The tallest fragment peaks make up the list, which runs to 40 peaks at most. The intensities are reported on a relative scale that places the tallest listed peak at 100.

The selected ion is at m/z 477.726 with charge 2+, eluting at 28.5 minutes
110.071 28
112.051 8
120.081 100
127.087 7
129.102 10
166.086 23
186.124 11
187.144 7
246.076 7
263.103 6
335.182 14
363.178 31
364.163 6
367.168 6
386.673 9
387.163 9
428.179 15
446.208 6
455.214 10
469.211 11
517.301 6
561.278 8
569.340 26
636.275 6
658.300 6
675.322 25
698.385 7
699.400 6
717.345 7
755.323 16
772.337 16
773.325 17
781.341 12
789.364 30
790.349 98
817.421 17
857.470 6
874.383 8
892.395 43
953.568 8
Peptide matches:
- GPAHPTNNF | medium, 70%
- EQRFNNF | very low, 25%
- QFRENNF | very low, 5%
Identified fragments under the best match: 110.071 is imm H | 120.081 is imm F | 127.087 is a2 | 166.086 is y1 | 263.103 is y2-NH3 | 335.182 is a4 | 363.178 is b4 | 386.673 is b8-NH3++ | 469.211 is prec-NH3++ | 561.278 is b6 | 658.300 is b7-NH3 | 675.322 is b7 | 772.337 is b8-NH3 | 789.364 is b8

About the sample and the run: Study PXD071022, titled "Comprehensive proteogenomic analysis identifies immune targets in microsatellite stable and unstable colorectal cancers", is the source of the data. Sampled organism(s): Homo sapiens. The sample: material: primary tumor tissue (colon); clinical group: gastrointestinal stromal tumor; extract: HLA class I peptides (W6/32 immunoprecipitation). Protease digestion: not performed. Source instrument: Orbitrap Ascend.